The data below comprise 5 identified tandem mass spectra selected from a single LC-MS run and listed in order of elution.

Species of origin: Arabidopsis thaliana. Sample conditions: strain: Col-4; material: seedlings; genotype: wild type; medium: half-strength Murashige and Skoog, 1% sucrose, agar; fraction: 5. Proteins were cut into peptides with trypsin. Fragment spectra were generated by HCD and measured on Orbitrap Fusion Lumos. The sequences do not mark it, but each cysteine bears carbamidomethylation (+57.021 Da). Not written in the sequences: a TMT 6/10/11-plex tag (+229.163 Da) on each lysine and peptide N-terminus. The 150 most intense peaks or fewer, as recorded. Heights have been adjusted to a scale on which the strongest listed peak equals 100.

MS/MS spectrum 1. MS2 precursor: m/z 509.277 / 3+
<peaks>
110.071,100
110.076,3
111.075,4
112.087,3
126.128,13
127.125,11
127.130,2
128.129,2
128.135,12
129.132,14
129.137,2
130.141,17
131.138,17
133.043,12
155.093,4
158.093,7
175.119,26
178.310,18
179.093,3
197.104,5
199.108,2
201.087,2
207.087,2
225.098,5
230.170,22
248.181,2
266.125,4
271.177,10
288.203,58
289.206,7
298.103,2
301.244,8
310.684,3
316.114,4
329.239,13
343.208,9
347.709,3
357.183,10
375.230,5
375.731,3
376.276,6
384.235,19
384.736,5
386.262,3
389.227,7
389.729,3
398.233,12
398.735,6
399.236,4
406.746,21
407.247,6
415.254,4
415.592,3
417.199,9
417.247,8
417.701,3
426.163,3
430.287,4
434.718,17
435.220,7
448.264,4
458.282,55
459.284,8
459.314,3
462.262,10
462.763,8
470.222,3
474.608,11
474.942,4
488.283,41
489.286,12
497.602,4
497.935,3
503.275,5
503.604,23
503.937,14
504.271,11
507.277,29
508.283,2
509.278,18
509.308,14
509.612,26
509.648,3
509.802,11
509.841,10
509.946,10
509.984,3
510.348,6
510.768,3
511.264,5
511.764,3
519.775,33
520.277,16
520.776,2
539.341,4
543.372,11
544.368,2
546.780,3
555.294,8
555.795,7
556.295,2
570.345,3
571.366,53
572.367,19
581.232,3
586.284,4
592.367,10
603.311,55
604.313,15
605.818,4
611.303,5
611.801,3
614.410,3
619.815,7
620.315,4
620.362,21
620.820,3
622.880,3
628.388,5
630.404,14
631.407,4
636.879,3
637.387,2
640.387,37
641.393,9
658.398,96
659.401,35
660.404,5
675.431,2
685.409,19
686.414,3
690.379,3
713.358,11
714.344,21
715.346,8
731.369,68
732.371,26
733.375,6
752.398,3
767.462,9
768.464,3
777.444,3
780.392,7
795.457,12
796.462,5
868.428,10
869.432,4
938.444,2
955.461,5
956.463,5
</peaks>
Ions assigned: y1 +R 175.119, y2 +L 288.203, y3 +E 417.247, y4 +A 488.283, y5 +D 603.311, y6 +Q 731.369, y7 +H 868.428, y7 2+ 434.718, y8 +S 955.461, b1 +V 329.239, b2 +E 458.282, b3 +L 571.366, b4 +S 658.398, b5 +H 795.457, b5 2+ 398.233, b6 2+ +Q 462.262, b7 2+ +D 519.775, b8 2+ +A 555.294, b9 2+ +E 619.815, y1-NH3 158.093, y2-NH3 271.177, y3-H2O 399.236, y5-NH3 586.284, y6-H2O 713.358, y6-NH3 714.344, y6-H2O 2+ 357.183, b4-H2O 640.387, b5-H2O 777.444, b5-H2O 2+ 389.227, b7-NH3 2+ 511.264, b8-NH3 2+ 546.780, b9-NH3 2+ 611.303, a1 301.244, a2 430.287, a3 543.372, a4 630.404, a5 767.462, p-H2O 3+ 503.275, p-NH3 3+ 503.604, p 3+ 509.278, SH-CO internal 197.104, AE internal 201.087, SH-H2O internal 207.087, SH internal 225.098, HQ internal 266.125, DAE-H2O internal 298.103, DAE internal 316.114, Imm-H 110.071, Imm-R-NH3 112.087, cleaved tag 230.170, reporter ion 126.128, reporter ion 127.125, reporter ion 127.130, reporter ion 128.129, reporter ion 128.135, reporter ion 129.132, reporter ion 129.137, reporter ion 130.141, reporter ion 131.138, Imm-H 13C 111.075, y2 13C 289.206, b5-H2O 2+ 13C 389.729, b5 2+ 13C 398.735, y7 2+ 13C 435.220, b2 13C 459.284, b6 2+ 13C 462.763, y4 13C 489.286, p-NH3 3+ 13C 503.937, p-NH3 3+ 13C2 504.271, p 3+ 13C 509.612, b7-NH3 2+ 13C 511.764, b7 2+ 13C 520.277, b7 2+ 13C2 520.776, b8 2+ 13C 555.795, b8 2+ 13C2 556.295, b3 13C 572.367, y5 13C 604.313, b9-NH3 2+ 13C 611.801, b9 2+ 13C 620.315, b9 2+ 13C2 620.820, a4 13C 631.407, b4-H2O 13C 641.393, b4 13C 659.401, b4 13C2 660.404, y6-NH3 13C 715.346, y6 13C 732.371, y6 13C2 733.375, a5 13C 768.464, b5 13C 796.462, y7 13C 869.432, y8 13C 956.463
Rank 1: VELSHQDAELR (0.99)
Calculated monoisotopic mass: 1524.8099 Da
Bond coverage: 10 of 10

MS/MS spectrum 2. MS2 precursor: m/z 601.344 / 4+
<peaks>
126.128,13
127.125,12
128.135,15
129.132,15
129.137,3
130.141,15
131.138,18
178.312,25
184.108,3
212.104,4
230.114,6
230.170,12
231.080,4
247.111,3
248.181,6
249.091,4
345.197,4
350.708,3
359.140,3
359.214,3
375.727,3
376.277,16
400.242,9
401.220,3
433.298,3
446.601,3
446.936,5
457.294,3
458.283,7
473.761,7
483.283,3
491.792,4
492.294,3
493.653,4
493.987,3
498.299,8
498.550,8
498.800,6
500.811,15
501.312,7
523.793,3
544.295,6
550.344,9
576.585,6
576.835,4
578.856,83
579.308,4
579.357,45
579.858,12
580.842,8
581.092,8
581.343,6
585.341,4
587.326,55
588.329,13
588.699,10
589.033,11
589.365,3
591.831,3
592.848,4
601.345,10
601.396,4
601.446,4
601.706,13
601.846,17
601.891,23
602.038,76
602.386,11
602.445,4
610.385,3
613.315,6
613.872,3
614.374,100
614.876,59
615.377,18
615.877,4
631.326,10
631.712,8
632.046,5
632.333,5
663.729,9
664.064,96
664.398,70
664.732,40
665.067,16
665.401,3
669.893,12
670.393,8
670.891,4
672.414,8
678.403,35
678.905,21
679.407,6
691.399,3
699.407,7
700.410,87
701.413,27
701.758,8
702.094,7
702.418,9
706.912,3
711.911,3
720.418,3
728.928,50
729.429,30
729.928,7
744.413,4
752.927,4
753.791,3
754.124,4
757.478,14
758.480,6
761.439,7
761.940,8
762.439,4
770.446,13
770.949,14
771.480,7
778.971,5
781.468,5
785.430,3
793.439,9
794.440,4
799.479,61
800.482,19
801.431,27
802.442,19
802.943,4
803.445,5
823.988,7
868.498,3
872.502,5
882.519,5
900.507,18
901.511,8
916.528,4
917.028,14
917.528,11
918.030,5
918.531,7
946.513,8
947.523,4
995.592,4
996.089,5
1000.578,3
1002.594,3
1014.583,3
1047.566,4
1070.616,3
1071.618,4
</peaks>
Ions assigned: y1 +K 376.277, y5 757.478, y6 2+ +R 457.294, y7 2+ +S 500.811, y8 2+ +V 550.344, y9 2+ +G 578.856, y10 2+ +A 614.374, y11 2+ +Q 678.403, y12 2+ +T 728.928, b1 +D 345.197, b2 +I 458.283, b3 +E 587.326, b4 +L 700.410, b5 +V 799.479, b6 +M(ox) 946.513, b7 +T 1047.566, y11-NH3 2+ 669.893, y12-NH3 2+ 720.418, y13-H2O 2+ 793.439, b5-H2O 781.468, b6-CH4SO 882.519, a4 672.414, a5 771.480, p-CH4SO 4+ 585.341, p 4+ 601.345, PN-CO internal 184.108, PN internal 212.104, TQ internal 230.114, M(ox)T-H2O internal 231.080, VM(ox) internal 247.111, M(ox)T internal 249.091, cleaved tag 230.170, reporter ion 126.128, reporter ion 127.125, reporter ion 128.135, reporter ion 129.132, reporter ion 129.137, reporter ion 130.141, reporter ion 131.138, y7 2+ 13C 501.312, y9 2+ 13C 579.357, y9 2+ 13C2 579.858, b3 13C 588.329, y10 2+ 13C 614.876, y10 2+ 13C2 615.377, y10 2+ 13C3 615.877, y11-NH3 2+ 13C 670.393, y11-NH3 2+ 13C2 670.891, y11 2+ 13C 678.905, y11 2+ 13C2 679.407, b4 13C 701.413, b4 13C2 702.418, y12 2+ 13C 729.429, y12 2+ 13C2 729.928, y5 13C 758.480, b5 13C 800.482, b6 13C 947.523
Rank 1: DIELVM(ox)TQAGVSRPNAVK (0.99)
Calculated monoisotopic mass: 2401.3405 Da
Bond coverage: 14 of 17

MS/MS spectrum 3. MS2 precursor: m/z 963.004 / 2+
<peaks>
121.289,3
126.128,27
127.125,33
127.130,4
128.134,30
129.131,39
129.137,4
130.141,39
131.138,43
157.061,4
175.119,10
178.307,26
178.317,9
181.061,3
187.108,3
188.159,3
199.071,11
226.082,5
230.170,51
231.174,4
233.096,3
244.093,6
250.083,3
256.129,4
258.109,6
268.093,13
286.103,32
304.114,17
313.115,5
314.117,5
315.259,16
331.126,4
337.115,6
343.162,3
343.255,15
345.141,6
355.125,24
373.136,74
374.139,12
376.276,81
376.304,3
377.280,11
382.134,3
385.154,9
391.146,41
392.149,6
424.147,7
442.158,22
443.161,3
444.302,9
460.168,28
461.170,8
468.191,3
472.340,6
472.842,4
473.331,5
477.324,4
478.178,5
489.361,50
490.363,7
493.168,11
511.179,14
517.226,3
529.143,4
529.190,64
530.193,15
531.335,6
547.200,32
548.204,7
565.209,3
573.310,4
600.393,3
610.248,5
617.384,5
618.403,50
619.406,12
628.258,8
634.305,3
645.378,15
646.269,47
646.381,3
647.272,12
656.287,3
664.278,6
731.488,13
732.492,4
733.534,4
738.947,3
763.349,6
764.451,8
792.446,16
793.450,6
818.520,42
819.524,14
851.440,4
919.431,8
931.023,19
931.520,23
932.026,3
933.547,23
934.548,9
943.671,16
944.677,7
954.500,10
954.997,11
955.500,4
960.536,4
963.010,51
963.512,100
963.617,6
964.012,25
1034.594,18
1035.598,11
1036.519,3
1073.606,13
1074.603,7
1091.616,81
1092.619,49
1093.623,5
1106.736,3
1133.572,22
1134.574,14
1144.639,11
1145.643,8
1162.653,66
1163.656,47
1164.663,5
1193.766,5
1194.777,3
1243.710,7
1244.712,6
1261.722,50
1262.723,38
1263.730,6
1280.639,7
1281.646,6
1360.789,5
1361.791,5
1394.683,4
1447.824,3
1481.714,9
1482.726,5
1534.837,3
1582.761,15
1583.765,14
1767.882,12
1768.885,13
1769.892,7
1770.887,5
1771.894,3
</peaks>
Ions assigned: y1 +R 175.119, y7 851.440, y9 +AN 1036.519, y10 +P 1133.572, y11 +F 1280.639, y12 +N 1394.683, y13 +S 1481.714, y14 +T 1582.761, b1 +I 343.255, b2 +T 444.302, b3 +S 531.335, b4 +N 645.378, b5 +F 792.446, b7 +PA 960.536, a1 315.259, a4 617.384, a5 764.451, p-NH3 2+ 954.500, p 2+ 963.010, cleaved tag 230.170, reporter ion 126.128, reporter ion 127.125, reporter ion 127.130, reporter ion 128.134, reporter ion 129.131, reporter ion 129.137, reporter ion 130.141, reporter ion 131.138, cleaved tag 13C 231.174, b4 13C 646.381, b5 13C 793.450, p-NH3 2+ 13C 954.997, p-NH3 2+ 13C2 955.500, p 2+ 13C 963.512, p 2+ 13C2 964.012, y10 13C 1134.574, y11 13C 1281.646, y13 13C 1482.726, y14 13C 1583.765
Rank 1: ITSNFPANASYNIQR (0.90)
Calculated monoisotopic mass: 1924.0006 Da
Bond coverage: 9 of 14

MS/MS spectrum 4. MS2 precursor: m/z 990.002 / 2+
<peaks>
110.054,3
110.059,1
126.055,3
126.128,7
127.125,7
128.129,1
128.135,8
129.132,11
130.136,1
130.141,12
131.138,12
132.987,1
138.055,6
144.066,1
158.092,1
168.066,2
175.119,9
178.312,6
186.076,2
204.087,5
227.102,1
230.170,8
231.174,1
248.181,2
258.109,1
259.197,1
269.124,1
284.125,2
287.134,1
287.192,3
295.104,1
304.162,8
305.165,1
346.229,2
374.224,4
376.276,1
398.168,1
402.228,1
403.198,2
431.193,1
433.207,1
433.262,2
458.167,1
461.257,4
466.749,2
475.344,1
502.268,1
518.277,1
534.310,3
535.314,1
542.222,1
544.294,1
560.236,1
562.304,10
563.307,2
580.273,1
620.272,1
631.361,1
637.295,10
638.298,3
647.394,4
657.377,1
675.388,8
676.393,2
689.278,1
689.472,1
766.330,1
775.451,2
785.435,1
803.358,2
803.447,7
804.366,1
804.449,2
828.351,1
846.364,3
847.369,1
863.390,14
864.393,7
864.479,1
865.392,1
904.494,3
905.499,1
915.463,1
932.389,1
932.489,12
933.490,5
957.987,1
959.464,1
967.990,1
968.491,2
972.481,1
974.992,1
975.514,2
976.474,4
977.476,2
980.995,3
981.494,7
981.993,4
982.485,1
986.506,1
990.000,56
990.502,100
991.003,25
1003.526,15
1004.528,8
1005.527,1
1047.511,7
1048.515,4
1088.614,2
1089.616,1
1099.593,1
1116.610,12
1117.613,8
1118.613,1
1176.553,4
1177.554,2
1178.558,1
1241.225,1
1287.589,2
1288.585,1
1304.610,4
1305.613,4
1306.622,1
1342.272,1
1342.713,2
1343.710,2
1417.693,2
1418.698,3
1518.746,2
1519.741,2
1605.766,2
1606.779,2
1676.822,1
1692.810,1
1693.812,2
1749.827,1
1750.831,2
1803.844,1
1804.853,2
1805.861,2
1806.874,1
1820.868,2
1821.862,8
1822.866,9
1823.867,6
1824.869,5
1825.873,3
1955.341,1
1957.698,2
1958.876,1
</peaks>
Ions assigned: y1 +R 175.119, y2 +E 304.162, y3 +E 433.207, y4 +F 580.273, y5 +G 637.295, y6 +E 766.330, y7 +P 863.390, y8 +L 976.474, y9 +A 1047.511, y10 +E 1176.553, y11 +Q 1304.610, y12 +I 1417.693, y13 +T 1518.746, y14 +S 1605.766, y15 +S 1692.810, b1 +G 287.192, b2 +S 374.224, b3 +S 461.257, b4 +T 562.304, b5 +I 675.388, b6 +Q 803.447, b7 +E 932.489, b8 +A 1003.526, b9 +L 1116.610, b11 +PE 1342.713, y1-NH3 158.092, y2-NH3 287.134, y5-NH3 620.272, y7-NH3 846.364, y11-NH3 1287.589, b4-H2O 544.294, b5-H2O 657.377, b6-H2O 785.435, b7-NH3 915.463, b8-NH3 986.506, b9-NH3 1099.593, a1 259.197, a2 346.229, a3 433.262, a4 534.310, a5 647.394, a6 775.451, a7 904.494, a9 1088.614, p-H2O 2+ 980.995, p-NH3 2+ 981.494, p 2+ 990.000, PE internal 227.102, QE internal 258.109, PEG internal 284.125, PEGF internal 431.193, PEGFE internal 560.236, PEGFEE internal 689.278, cleaved tag 230.170, reporter ion 126.128, reporter ion 127.125, reporter ion 128.129, reporter ion 128.135, reporter ion 129.132, reporter ion 130.136, reporter ion 130.141, reporter ion 131.138, cleaved tag 13C 231.174, y2 13C 305.165, a4 13C 535.314, b4 13C 563.307, y5 13C 638.298, b5 13C 676.393, b6 13C 804.449, y7-NH3 13C 847.369, y7 13C 864.393, y7 13C2 865.392, a7 13C 905.499, b7 13C 933.490, y8 13C 977.476, p-NH3 2+ 13C 981.993, p 2+ 13C 990.502, p 2+ 13C2 991.003, b8 13C 1004.528, b8 13C2 1005.527, y9 13C 1048.515, a9 13C 1089.616, b9 13C 1117.613, b9 13C2 1118.613, y10 13C 1177.554, y10 13C2 1178.558, y11-NH3 13C 1288.585, y11 13C 1305.613, y11 13C2 1306.622, b11 13C 1343.710, y12 13C 1418.698, y13 13C 1519.741, y14 13C 1606.779, y15 13C 1693.812
Rank 1: GSSTIQEALPEGFEER (0.99)
Calculated monoisotopic mass: 1977.9846 Da
Bond coverage: 15 of 15

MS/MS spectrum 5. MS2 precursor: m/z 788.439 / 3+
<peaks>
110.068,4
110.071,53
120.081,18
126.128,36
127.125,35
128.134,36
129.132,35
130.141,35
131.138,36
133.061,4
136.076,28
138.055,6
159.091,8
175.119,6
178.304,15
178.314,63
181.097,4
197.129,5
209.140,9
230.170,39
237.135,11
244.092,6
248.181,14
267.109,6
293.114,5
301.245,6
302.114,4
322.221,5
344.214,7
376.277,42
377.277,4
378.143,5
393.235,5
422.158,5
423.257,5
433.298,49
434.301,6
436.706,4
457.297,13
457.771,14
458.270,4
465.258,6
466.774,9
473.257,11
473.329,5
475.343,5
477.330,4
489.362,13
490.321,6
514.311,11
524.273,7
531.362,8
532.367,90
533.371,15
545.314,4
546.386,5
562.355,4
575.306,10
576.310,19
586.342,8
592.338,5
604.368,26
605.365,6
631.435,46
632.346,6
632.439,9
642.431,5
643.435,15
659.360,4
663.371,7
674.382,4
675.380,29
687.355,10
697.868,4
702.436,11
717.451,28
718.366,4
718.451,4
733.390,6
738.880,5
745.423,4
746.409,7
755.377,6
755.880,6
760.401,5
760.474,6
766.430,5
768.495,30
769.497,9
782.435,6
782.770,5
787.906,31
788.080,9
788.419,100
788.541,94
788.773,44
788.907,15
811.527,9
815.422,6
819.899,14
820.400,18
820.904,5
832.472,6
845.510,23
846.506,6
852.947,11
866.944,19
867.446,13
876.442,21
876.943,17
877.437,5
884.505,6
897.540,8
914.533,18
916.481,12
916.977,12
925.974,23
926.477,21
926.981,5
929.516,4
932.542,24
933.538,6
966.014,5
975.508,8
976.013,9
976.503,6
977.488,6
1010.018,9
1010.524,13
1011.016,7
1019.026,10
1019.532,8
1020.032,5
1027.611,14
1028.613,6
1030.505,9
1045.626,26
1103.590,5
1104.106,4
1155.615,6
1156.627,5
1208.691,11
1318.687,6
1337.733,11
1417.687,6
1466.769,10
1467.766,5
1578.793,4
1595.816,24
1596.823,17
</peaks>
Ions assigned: y1 +K 376.277, y2 +G 433.298, y3 +V 532.367, y4 +V 631.435, y5 +H 768.495, y6 +E 897.540, y8 +EE 1155.615, y9 +Y 1318.687, b1 +N 344.214, b2 +L 457.297, b3 +F 604.368, b4 +L 717.451, b5 +Q 845.510, b6 +S 932.542, b7 +L 1045.626, b8 +Y 1208.691, b9 +E 1337.733, b10 +E 1466.769, b11 +E 1595.816, b12 2+ +H 866.944, b13 2+ +V 916.481, b14 2+ +V 966.014, y12-NH3 2+ 815.422, b6-H2O 914.533, b7-H2O 1027.611, b11-NH3 1578.793, p-H2O 3+ 782.435, HV-CO internal 209.140, HV internal 237.135, EH internal 267.109, YE internal 293.114, YEE internal 422.158, Imm-H 110.071, Imm-F 120.081, Imm-Y 136.076, cleaved tag 230.170, reporter ion 126.128, reporter ion 127.125, reporter ion 128.134, reporter ion 129.132, reporter ion 130.141, reporter ion 131.138, y1 13C 377.277, y2 13C 434.301, y3 13C 533.371, y4 13C 632.439, b4 13C 718.451, y5 13C 769.497, p-H2O 3+ 13C 782.770, b5 13C 846.506, b12 2+ 13C 867.446, b13 2+ 13C 916.977, b6 13C 933.538, b7-H2O 13C 1028.613, y8 13C 1156.627, b10 13C 1467.766, b11 13C 1596.823
Rank 1: NLFLQSLYEEEHVVGK (0.99)
Calculated monoisotopic mass: 2362.2938 Da
Bond coverage: 15 of 15